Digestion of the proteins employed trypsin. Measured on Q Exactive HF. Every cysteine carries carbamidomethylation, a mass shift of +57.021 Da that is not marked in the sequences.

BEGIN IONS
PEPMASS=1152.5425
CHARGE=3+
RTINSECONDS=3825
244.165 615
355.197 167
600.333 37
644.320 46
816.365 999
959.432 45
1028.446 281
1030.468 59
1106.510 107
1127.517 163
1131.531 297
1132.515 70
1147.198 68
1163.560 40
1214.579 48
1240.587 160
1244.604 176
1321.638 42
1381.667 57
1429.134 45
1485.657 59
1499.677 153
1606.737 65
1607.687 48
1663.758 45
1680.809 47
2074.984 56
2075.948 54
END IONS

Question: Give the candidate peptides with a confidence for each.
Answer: VCLRDGDPDVLGSDYINANHITAEDDNIEPK, probability 99%

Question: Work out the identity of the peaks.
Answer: 244.165 y(2); 355.197 y(3)-H2O; 600.333 y(5); 644.320 b(5); 816.365 b(7); 959.432 y(8); 1028.446 b(9); 1030.468 y(9); 1106.510 b(20)²⁺; 1127.517 b(10); 1131.531 y(10); 1214.579 y(22)²⁺; 1240.587 b(11); 1244.604 y(11); 1381.667 y(12); 1485.657 b(27)²⁺; 1499.677 b(14); 1606.737 b(29)²⁺; 1663.758 y(15)-NH3; 1680.809 y(15); 2074.984 b(19)

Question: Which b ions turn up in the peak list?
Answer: b5, b7, b9, b10, b11, b14, b19, b20, b27 and b29.